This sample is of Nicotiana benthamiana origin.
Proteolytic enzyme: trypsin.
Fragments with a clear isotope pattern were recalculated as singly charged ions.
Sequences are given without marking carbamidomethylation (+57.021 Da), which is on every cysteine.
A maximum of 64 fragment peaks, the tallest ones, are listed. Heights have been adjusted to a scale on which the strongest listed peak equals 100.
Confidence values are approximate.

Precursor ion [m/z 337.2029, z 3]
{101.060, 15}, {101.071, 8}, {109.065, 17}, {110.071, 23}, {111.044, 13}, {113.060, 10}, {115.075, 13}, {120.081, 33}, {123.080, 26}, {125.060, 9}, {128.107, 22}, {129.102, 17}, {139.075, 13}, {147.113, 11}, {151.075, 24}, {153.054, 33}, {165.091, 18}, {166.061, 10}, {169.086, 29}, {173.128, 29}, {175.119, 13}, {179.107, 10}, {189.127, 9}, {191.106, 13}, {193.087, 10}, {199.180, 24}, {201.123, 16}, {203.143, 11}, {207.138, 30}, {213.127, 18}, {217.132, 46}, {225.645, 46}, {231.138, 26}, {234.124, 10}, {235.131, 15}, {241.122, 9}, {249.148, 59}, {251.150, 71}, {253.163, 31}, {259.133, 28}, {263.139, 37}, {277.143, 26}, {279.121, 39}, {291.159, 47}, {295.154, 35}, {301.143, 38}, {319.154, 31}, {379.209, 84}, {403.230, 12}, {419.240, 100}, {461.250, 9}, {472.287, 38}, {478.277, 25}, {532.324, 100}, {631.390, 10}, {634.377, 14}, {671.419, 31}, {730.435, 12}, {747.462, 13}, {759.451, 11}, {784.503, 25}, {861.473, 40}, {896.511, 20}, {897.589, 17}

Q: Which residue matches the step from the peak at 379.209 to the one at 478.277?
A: Taking the difference yields 99.068, in agreement with valine (V), residue mass 99.068.

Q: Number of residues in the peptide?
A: The peptide has 8 residues.

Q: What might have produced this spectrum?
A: LHQVLRPF
Confidence in the match: confident, 99%

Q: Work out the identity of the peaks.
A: {"imm. Q": 101.071, "imm. H": 110.071, "imm. F": 120.081, "b2": 251.150, "y2": 263.139, "b3": 379.209, "y3": 419.240, "b4-17": 461.250, "b4": 478.277, "y4": 532.324, "y5": 631.390, "b6-17": 730.435, "b6": 747.462, "y6": 759.451, "y7": 896.511}

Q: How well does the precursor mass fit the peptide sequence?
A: Theoretical m/z 337.2029; mass error 0.0 ppm.

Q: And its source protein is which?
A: Chromatin structure-remodeling complex protein SYD (LOC104249324, A0A1U7YPY3, Nicotiana sylvestris), residues 1070 to 1077 (shared; other genes: 2).